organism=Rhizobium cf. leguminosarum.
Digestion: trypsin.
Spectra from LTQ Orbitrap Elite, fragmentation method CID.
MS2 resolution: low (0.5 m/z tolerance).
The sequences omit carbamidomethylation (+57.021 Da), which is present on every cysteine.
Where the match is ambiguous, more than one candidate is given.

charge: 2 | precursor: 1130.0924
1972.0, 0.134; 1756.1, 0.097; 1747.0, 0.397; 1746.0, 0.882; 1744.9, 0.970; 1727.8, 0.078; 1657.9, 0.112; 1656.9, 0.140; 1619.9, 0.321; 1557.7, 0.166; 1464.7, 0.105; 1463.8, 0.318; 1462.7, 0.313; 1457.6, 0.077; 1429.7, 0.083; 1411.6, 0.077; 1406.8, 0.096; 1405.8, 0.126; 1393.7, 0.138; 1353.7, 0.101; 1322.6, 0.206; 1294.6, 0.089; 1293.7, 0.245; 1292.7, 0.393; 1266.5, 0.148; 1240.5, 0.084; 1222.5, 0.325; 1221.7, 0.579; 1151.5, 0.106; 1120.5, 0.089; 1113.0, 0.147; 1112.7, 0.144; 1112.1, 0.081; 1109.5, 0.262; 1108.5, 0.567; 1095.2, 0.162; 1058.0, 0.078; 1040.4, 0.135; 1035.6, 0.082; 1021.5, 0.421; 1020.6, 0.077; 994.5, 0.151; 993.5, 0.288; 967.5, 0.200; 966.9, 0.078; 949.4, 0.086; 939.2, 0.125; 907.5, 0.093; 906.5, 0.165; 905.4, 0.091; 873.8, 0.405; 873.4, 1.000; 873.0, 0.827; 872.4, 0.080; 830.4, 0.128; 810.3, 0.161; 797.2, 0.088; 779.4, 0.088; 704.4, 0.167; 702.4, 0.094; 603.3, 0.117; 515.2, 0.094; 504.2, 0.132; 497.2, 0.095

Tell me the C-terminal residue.
Arginine, symbol R.

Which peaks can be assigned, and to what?
504.2: y4
603.3: y5 +V
702.4: y6 +V
830.4: y7 +Q
993.5: y8 +Y
1108.5: y9 +D
1221.7: y10 +I
1292.7: y11 +A
1405.8: y12 +L
1462.7: y13 +G
1744.9: y16 +PGQ
873.4: y16^2
966.9: y18^2 +GM
515.2: b6
967.5: b11
1151.5: b13 +AI
1266.5: b14 +D
1429.7: b15 +Y
1557.7: b16 +Q
1656.9: b17 +V
1972.0: b20 +VTD
497.2: b6-18
779.4: b9-18
1020.6: b12-18
1021.5: b12-17
1411.6: b15-18
994.5: y8 isotope
1109.5: y9 isotope
1222.5: y10 isotope
1293.7: y11 isotope
1406.8: y12 isotope
1463.8: y13 isotope
1657.9: b17 isotope
1746.0: y16 isotope

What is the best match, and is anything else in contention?
LGGVGMPGQGLAIDYQVVTDIR (0.99)

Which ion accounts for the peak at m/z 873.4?
Ion: y16^2. m/z: 873.4. Corresponds to the last 16 residues (PGQGLAIDYQVVTDIR), charge 2+.